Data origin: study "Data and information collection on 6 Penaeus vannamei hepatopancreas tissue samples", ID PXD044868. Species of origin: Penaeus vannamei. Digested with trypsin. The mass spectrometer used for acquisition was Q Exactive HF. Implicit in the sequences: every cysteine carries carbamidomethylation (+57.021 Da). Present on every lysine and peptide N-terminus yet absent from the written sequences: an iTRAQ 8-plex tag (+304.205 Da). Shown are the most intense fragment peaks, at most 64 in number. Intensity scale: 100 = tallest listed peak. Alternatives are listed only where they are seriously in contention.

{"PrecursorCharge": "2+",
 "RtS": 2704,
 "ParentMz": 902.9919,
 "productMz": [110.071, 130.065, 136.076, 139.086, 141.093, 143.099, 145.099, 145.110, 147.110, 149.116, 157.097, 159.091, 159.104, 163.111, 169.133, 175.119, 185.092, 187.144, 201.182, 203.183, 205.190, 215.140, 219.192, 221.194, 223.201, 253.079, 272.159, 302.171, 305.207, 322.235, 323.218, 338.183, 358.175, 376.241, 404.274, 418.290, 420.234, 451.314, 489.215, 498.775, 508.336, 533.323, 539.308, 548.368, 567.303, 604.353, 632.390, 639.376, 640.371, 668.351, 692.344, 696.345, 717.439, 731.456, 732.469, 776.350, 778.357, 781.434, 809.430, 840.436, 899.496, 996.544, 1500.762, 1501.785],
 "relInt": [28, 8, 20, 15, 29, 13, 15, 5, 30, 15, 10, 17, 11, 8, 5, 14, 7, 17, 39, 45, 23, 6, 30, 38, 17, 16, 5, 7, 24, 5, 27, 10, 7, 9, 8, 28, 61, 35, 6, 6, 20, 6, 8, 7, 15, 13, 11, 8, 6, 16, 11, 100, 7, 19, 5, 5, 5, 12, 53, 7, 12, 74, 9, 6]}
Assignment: DFEIPPYMGK [confident, 99%]
Modified residues: only the fixed ones
Molecular formula: C70[13C]14H129N17[15N]2O22S
Monoisotopic mass: 1803.9691 Da
Precursor mass error: +0.1 ppm
Explained intensity: 39%
Cleavages seen: 8 of 9
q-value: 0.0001
From protein: Apolipoprotein D (C7M84_012501, A0A423SYK6)
Location: 32-41
Measured neutral mass: 1803.969 Da
Identified fragments: 136.076 [Y immonium], 358.175 [internal PPY], 420.234 [b1], 451.314 [y1], 489.215 [internal PPYM], 498.775 [y6 2+], 508.336 [y2], 539.308 [a2], 567.303 [b2], 639.376 [y3], 668.351 [a3], 696.345 [b3], 781.434 [a4], 809.430 [b4], 899.496 [y5], 996.544 [y6]